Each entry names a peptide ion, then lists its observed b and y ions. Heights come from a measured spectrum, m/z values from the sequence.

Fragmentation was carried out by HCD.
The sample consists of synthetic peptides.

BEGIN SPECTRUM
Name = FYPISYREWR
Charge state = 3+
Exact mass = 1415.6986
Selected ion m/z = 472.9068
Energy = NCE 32
175.119=4 (y1)
311.139=2 (b2)
361.198=10 (y2)
448.722=12 (y6^2+)
505.264=13 (y7^2+)
553.791=100 (y8^2+)
635.322=6 (y9^2+)
END SPECTRUM

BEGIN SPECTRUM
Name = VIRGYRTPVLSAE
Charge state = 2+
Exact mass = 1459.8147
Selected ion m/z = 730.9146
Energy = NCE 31
148.060=100 (y1)
213.160=16 (b2)
219.098=35 (y2)
306.130=17 (y3)
369.261=28 (b3)
373.227=8 (b6^2+)
419.214=14 (y4)
521.811=16 (b9^2+)
578.353=36 (b10^2+)
615.335=28 (y6)
621.870=35 (b11^2+)
624.838=20 (y11^2+)
657.388=55 (b12^2+)
681.380=10 (y12^2+)
716.383=20 (y7)
745.447=9 (b6)
1092.568=46 (y10)
END SPECTRUM

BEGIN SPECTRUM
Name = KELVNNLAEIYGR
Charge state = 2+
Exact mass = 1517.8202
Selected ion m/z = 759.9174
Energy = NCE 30
175.119=7 (y1)
232.140=13 (y2)
258.145=18 (b2)
371.229=23 (b3)
395.204=24 (y3)
468.251=2 (y8^2+)
470.297=24 (b4)
508.288=25 (y4)
584.340=4 (b5)
637.330=22 (y5)
698.383=5 (b6)
708.367=57 (y6)
811.467=8 (b7)
821.452=29 (y7)
882.504=4 (b8)
935.495=32 (y8)
1011.547=8 (b9)
1049.537=100 (y9)
1124.631=6 (b10)
1148.606=52 (y10)
1261.690=53 (y11)
1287.694=3 (b11)
1390.733=30 (y12)
END SPECTRUM

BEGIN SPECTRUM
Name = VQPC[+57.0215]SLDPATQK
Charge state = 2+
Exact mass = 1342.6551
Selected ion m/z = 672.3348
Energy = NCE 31
147.113=5 (y1)
228.134=32 (b2)
275.171=3 (y2)
376.219=4 (y3)
510.245=4 (y9^2+)
544.309=71 (y5)
558.771=100 (y10^2+)
659.336=9 (y6)
772.420=6 (y7)
859.452=25 (y8)
1019.483=11 (y9)
1116.535=81 (y10)
END SPECTRUM

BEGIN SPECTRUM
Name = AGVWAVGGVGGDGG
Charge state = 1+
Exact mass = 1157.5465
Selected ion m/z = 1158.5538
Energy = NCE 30
228.134=10 (b3)
248.088=9 (y3)
305.109=11 (y4)
362.131=51 (y5)
414.214=38 (b4)
461.199=17 (y6)
485.251=100 (b5)
518.221=22 (y7)
575.242=50 (y8)
584.319=36 (b6)
674.310=37 (y9)
698.362=38 (b8)
745.348=13 (y10)
797.430=18 (b9)
931.427=12 (y11)
END SPECTRUM

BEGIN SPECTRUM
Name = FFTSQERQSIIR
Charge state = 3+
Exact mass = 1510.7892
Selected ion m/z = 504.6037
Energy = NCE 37
175.119=29 (y1)
288.203=4 (y2)
295.144=4 (b2)
386.743=10 (y6^2+)
401.287=2 (y3)
451.264=3 (y7^2+)
488.319=5 (y4)
515.294=4 (y8^2+)
558.810=19 (y9^2+)
609.333=100 (y10^2+)
616.378=7 (y5)
682.868=37 (y11^2+)
END SPECTRUM

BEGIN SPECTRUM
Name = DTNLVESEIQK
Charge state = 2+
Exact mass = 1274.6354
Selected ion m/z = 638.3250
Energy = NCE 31
147.113=11 (y1)
217.082=22 (b2)
275.171=22 (y2)
331.125=70 (b3)
388.255=15 (y3)
444.209=37 (b4)
473.266=1 (y8^2+)
517.298=8 (y4)
530.288=2 (y9^2+)
543.277=6 (b5)
604.330=33 (y5)
672.320=3 (b6)
733.373=93 (y6)
832.441=100 (y7)
945.525=19 (y8)
1059.568=12 (y9)
END SPECTRUM

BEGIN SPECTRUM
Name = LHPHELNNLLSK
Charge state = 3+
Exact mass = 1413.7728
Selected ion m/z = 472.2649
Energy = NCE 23
147.113=2 (y1)
234.145=5 (y2)
243.135=2 (b4^2+)
251.150=41 (b2)
307.656=8 (b5^2+)
347.229=4 (y3)
364.198=6 (b6^2+)
421.219=4 (b7^2+)
460.313=2 (y4)
478.241=8 (b8^2+)
485.262=3 (b4)
534.296=6 (y9^2+)
534.783=9 (b9^2+)
582.822=100 (y10^2+)
591.325=2 (b10^2+)
614.305=3 (b5)
651.352=6 (y11^2+)
688.399=8 (y6)
801.483=3 (y7)
930.525=3 (y8)
END SPECTRUM